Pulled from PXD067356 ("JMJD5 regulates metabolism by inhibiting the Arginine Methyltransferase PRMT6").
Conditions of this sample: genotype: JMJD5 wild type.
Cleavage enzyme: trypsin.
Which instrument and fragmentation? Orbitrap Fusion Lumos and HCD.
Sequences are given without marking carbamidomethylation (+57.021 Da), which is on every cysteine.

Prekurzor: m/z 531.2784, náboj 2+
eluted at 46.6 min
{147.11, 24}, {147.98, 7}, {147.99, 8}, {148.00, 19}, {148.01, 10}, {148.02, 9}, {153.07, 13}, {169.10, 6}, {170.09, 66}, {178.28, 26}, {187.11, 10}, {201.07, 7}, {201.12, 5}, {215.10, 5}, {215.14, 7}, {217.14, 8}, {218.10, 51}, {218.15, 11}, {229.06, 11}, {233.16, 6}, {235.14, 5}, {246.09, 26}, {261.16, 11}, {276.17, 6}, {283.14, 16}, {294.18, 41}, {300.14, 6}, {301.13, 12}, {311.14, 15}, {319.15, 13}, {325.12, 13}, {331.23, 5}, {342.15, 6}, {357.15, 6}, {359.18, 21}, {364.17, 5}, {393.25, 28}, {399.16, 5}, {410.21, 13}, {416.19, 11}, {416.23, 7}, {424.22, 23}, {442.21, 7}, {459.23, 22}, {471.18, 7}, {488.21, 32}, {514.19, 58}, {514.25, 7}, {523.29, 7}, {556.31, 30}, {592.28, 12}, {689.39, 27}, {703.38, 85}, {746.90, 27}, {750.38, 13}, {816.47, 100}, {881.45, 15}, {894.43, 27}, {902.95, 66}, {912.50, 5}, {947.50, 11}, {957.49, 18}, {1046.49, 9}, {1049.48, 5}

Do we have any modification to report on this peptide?
Nope.

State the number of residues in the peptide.
It has 8 residues.

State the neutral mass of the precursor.
Subtract 1.00728 from the m/z and multiply the result by 2: 1060.542 Da.

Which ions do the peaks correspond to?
{"147.11": "y1 +K", "294.18": "y2 +F", "393.25": "y3 +V", "556.31": "y4 +Y", "703.38": "y5 +F", "816.47": "y6 +L", "947.50": "y7 +M", "246.09": "b2 +NM", "359.18": "b3 +L", "276.17": "y2-H2O", "229.06": "b2-NH3", "342.15": "b3-NH3", "218.10": "a2", "410.21": "int FYV", "424.22": "int LFY", "523.29": "int LFYV"}

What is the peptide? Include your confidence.
1) NMLFYVFK (prob. 0.99)

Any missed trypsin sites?
No missed sites.

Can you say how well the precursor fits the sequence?
The theoretical value, m/z 531.2781, yields a relative error of +0.6 ppm.

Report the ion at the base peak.
The peak at m/z 816.47 is assigned to y6, which represents the last 6 residues (LFYVFK), charge 1+.